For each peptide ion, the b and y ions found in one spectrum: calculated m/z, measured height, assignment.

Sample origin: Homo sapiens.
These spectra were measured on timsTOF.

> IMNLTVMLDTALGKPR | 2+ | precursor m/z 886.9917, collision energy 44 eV
'245.132' '56' <b2>, '272.172' '37' <y2>, '359.175' '100' <b3>, '400.267' '28' <y3>, '457.288' '13' <y4>, '472.259' '19' <b4>
'570.372' '32' <y5>, '573.307' '29' <b5>, '641.409' '19' <y6>, '742.457' '19' <y7>, '803.415' '22' <b7>, '857.484' '54' <y8>
'970.568' '38' <y9>, '1031.526' '9' <b9>, '1101.609' '37' <y10>, '1200.677' '23' <y11>, '1301.725' '33' <y12>, '1414.809' '12' <y13>
'1528.852' '24' <y14>

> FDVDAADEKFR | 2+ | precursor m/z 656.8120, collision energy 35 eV
'548.235' '61' <b5>, '579.325' '92' <y4>, '619.272' '89' <b6>, '694.352' '47' <y5>, '765.389' '58' <y6>, '836.426' '78' <y7>
'951.453' '46' <y8>, '1050.521' '100' <y9>, '1165.548' '31' <y10>

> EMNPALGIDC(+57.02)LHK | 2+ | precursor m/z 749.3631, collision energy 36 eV
'261.090' '13' <b2>, '284.172' '9' <y2>, '375.133' '34' <b3>, '397.256' '6' <y3>, '472.186' '8' <b4>, '543.223' '22' <b5>
'557.286' '17' <y4>, '656.307' '23' <b6>, '672.313' '20' <y5>, '713.329' '6' <b7>, '785.397' '9' <y6>, '826.413' '5' <b8>
'842.419' '100' <y7>, '941.440' '2' <b9>, '955.503' '34' <y8>, '1026.540' '20' <y9>, '1101.470' '2' <b10>, '1123.593' '36' <y10>
'1214.554' '3' <b11>, '1237.636' '4' <y11>, '1351.613' '2' <b12>

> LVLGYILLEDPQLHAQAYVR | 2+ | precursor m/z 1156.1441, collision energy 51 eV
'636.346' '42' <y5>, '659.413' '57' <b6>, '772.497' '46' <b7>, '844.442' '100' <y7>, '885.581' '56' <b8>, '1182.638' '48' <y10>
'1297.665' '33' <y11>

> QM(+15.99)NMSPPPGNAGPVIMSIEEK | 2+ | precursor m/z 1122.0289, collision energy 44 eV
'405.198' '100' <y3>, '608.217' '37' <b5>, '1045.560' '32' <y9>, '1102.581' '31' <y10>, '1538.788' '19' <y15>, '1635.841' '27' <y16>

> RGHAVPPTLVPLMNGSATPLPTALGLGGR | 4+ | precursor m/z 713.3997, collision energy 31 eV
'351.189' '34' <b3>, '421.248' '41' <y9²⁺>, '459.267' '45' <y5>, '465.269' '100' <b9²⁺>, '514.804' '60' <b10²⁺>, '521.294' '32' <b5>
'526.317' '42' <y11²⁺>, '572.352' '22' <y6>, '576.840' '47' <y12²⁺>, '618.347' '22' <b6>, '619.872' '53' <b12²⁺>, '685.392' '45' <b13²⁺>
'744.436' '42' <y8>, '816.448' '24' <b8>, '841.489' '38' <y9>, '849.959' '40' <b17²⁺>, '911.996' '38' <y19²⁺>, '929.532' '44' <b9>
'1028.600' '39' <b10>, '1051.626' '34' <y11>

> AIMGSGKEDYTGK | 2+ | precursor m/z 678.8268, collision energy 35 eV
'373.190' '34' <b4>, '460.222' '52' <b5>, '468.245' '58' <y4>, '583.272' '47' <y5>, '645.339' '45' <b7>, '712.315' '79' <y6>
'889.408' '37' <b9>, '897.431' '80' <y8>, '984.463' '100' <y9>, '1041.485' '68' <y10>, '1153.519' '29' <b11>, '1172.525' '98' <y11>
'1210.541' '45' <b12>

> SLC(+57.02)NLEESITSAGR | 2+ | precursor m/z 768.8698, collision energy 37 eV
'232.140' '23' <y2>, '303.178' '35' <y3>, '361.154' '45' <b3>, '390.210' '61' <y4>, '475.197' '100' <b4>, '491.257' '73' <y5>
'588.281' '64' <b5>, '604.341' '70' <y6>, '691.373' '56' <y7>, '717.324' '23' <b6>, '820.416' '77' <y8>, '846.366' '13' <b7>
'933.398' '26' <b8>, '949.458' '81' <y9>, '1062.543' '25' <y10>, '1147.530' '22' <b10>, '1176.585' '29' <y11>, '1336.616' '51' <y12>

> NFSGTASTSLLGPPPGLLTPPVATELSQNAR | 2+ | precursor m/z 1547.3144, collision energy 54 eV
'575.290' '100' <y5>, '966.453' '66' <b10>, '1079.537' '28' <b11>, '1136.558' '53' <b12>, '1282.675' '23' <y12>, '1597.822' '58' <b17>

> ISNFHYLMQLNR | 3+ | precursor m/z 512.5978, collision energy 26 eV
'289.162' '53' <y2>, '402.246' '71' <y3>, '530.305' '43' <y4>, '537.779' '69' <y8²⁺>, '599.294' '69' <b5>, '624.316' '54' <b10²⁺>
'661.345' '32' <y5>, '668.335' '87' <y10²⁺>, '711.851' '100' <y11²⁺>, '774.429' '52' <y6>, '875.441' '47' <b7>, '937.492' '37' <y7>
'1074.551' '42' <y8>

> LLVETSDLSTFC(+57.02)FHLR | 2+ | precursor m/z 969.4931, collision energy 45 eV
'227.175' '100' <b2>, '288.203' '51' <y2>, '326.244' '50' <b3>, '425.262' '64' <y3>, '455.286' '41' <b4>, '556.334' '40' <b5>
'572.330' '52' <y4>, '643.366' '33' <b6>, '732.361' '37' <y5>, '758.393' '28' <b7>, '879.429' '25' <y6>, '980.477' '26' <y7>
'1067.509' '33' <y8>, '1180.593' '56' <y9>, '1382.652' '21' <y11>, '1513.724' '48' <b13>, '1612.742' '23' <y13>

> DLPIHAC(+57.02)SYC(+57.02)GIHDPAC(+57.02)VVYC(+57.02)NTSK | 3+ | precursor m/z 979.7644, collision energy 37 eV
'335.193' '42' <y3>, '762.840' '87' <b13²⁺>, '772.329' '56' <y6>, '775.840' '58' <y13²⁺>, '807.382' '36' <b7>, '820.353' '71' <b14²⁺>
'904.398' '100' <b16²⁺>, '1181.490' '54' <y20²⁺>, '1250.019' '57' <y21²⁺>, '1298.587' '84' <y11>, '1352.574' '44' <b23²⁺>, '1387.613' '39' <b12>

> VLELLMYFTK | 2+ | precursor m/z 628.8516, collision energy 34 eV
'213.160' '31' <b2>, '342.202' '56' <b3>, '395.229' '100' <y3>, '455.286' '27' <b4>, '558.292' '54' <y4>, '568.370' '34' <b5>
'689.333' '46' <y5>, '802.417' '77' <y6>, '862.474' '43' <b7>, '915.501' '43' <y7>, '1044.543' '86' <y8>, '1157.627' '53' <y9>